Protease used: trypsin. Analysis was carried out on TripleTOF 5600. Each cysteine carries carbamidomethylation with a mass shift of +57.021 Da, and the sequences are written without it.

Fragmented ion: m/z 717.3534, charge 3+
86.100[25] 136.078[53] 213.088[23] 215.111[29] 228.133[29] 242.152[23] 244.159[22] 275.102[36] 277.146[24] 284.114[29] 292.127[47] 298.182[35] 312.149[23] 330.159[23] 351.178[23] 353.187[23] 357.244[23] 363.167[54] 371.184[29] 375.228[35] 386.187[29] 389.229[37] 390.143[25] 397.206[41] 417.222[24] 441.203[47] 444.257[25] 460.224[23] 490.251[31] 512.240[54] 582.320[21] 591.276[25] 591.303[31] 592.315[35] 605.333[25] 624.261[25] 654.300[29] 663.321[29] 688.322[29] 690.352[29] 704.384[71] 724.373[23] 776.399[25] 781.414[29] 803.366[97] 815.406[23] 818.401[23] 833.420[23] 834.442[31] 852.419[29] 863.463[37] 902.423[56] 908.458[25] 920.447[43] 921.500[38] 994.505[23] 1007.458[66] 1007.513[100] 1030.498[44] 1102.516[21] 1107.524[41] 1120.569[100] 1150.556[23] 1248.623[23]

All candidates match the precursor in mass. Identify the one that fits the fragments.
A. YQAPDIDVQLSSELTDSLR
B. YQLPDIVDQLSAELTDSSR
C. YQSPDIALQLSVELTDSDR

A fits best.

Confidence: 99%
Annotated peaks:
ion	m/z
y3	375.228
y4	490.251
y5	591.303
y6	704.384
y7	833.420
y7(2+)	417.222
y8	920.447
y9	1007.513
y10	1120.569
y11	1248.623
b2	292.127
b3	363.167
b4	460.224
b6	688.322
b7	803.366
b8	902.423
b9	1030.498
y7-H2O	815.406
b2-NH3	275.102
int APDI	397.206
imm. Y	136.078